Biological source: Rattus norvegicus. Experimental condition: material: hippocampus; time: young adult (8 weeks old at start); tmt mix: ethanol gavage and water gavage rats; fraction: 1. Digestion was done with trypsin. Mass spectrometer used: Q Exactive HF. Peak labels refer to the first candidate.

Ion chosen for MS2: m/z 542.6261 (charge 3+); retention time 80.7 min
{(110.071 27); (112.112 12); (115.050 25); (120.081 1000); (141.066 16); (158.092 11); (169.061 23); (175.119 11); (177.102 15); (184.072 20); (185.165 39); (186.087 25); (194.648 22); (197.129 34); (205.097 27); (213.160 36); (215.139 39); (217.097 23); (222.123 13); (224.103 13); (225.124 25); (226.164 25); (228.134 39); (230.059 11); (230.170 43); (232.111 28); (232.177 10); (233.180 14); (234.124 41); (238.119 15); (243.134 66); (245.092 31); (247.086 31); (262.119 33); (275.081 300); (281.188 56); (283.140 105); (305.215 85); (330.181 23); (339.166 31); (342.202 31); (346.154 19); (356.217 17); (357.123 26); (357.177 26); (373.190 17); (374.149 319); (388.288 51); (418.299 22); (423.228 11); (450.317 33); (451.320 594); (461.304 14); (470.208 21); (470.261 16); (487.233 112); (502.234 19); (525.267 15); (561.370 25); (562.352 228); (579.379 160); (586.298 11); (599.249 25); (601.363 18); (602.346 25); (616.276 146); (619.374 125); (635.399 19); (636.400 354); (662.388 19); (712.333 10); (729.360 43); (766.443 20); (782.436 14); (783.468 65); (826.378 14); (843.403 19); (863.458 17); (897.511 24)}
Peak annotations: 451.320 y1+ +K[TMTpro], 226.164 y1++, 579.379 y2+ +Q, 636.400 y3+ +G, 783.468 y4+ +F, 897.511 y5+ +N, 275.081 b2+ +NC[Carbamidomethyl], 374.149 b3+ +V, 487.233 b4+ +I, 616.276 b5+ +E, 729.360 b6+ +L, 843.403 b7+ +N, 561.370 y2-H2O+, 562.352 y2-NH3+, 619.374 y3-NH3+, 766.443 y4-NH3+, 357.123 b3-NH3+, 470.208 b4-NH3+, 599.249 b5-NH3+, 712.333 b6-NH3+, 826.378 b7-NH3+, 247.086 a2+, 346.154 a3+, 158.092 internal-GQ-CO, 177.102 internal-FG-CO, 185.165 internal-VI-CO, 186.087 internal-GQ, 205.097 internal-FG, 213.160 internal-VI, 215.139 internal-IE-CO, 225.124 internal-IE-H2O, 228.134 internal-LN, 234.124 internal-NF-CO, 243.134 internal-IE, 262.119 internal-NF, 339.166 internal-ELN-H2O, 342.202 internal-VIE, 356.217 internal-IEL, 357.177 internal-ELN, 373.190 internal-C[Carbamidomethyl]VI, 470.261 internal-IELN, 502.234 internal-C[Carbamidomethyl]VIE, 120.081 Imm-F, 305.215 cleaved tag
Peptide matches:
- NC[Carbamidomethyl]VIELNFGQK[TMTpro] (0.99)
Mods: carbamidomethylation on C2 and a TMTpro tag on K11
Formula: C65[13C]7H117N17[15N]2O21S
Calculated mass: 1624.8568 Da
Intensity explained: 84%
From protein: Heterogeneous nuclear ribonucleoprotein U-like protein 2 (Hnrnpul2, A6HZV0)
Position in protein: 418-428
Taxon: Rattus norvegicus
Observed mass: 1624.856 Da
Order not fixed by the main ion series: N1-C2